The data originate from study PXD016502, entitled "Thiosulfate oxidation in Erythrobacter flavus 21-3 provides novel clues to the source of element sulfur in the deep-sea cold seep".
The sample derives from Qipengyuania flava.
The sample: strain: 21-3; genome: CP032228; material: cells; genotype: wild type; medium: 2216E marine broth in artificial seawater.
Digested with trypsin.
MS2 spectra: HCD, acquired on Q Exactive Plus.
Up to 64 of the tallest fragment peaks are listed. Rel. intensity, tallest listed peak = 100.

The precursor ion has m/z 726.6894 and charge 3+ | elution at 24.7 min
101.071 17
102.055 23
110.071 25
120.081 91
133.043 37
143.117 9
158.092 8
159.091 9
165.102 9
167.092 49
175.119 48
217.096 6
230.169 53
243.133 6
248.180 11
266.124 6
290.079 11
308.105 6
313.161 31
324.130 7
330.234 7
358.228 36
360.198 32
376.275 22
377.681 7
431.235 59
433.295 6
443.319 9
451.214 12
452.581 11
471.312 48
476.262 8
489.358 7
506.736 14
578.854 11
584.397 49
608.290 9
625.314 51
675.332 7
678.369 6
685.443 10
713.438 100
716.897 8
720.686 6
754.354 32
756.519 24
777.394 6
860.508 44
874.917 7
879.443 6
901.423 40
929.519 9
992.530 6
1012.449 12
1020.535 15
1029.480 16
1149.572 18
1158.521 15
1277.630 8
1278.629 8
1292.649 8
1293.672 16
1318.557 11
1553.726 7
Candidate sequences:
1) (+229.16)-QILEFC(+57.02)EQFEH(+57.02)AGQR, probability 90%
Modifications: a TMT 6/10/11-plex tag on the N-terminus, carbamidomethylation on C6 and carbamidomethylation on H11
Molecular formula: C92[13C]4H145N26[15N]O29S
Monoisotopic mass: 2177.0527 Da
Error: -2.9 ppm
Matched intensity: 80%
Order taken from the database: G13-Q14
Marked peaks:
* 101.071 = Q immonium
* 102.055 = E immonium
* 110.071 = H immonium
* 120.081 = F immonium
* 133.043 = C(cam) immonium
* 158.092 = y1-NH3
* 175.119 = y1
* 230.169 = whole tag
* 243.133 = LE internal
* 266.124 = H(+57.02)A internal
* 290.079 = C(+57.02)E internal
* 308.105 = FC(+57.02) internal
* 313.161 = y5(2+)
* 324.130 = EH(+57.02) internal
* 330.234 = a1
* 358.228 = b1
* 360.198 = y3
* 377.681 = y6(2+)
* 431.235 = y4
* 443.319 = a2
* 451.214 = y7(2+)
* 471.312 = b2
* 506.736 = y8-NH3(2+)
* 584.397 = b3
* 608.290 = y5-NH3
* 625.314 = y5
* 685.443 = a4
* 713.438 = b4
* 720.686 = precursor-H2O(3+)
* 754.354 = y6
* 860.508 = b5
* 901.423 = y7
* 1012.449 = y8-NH3
* 1020.535 = b6
* 1029.480 = y8
* 1149.572 = b7
* 1158.521 = y9
* 1277.630 = b8
* 1278.629 = b8 iso1
* 1318.557 = y10
* 1553.726 = b10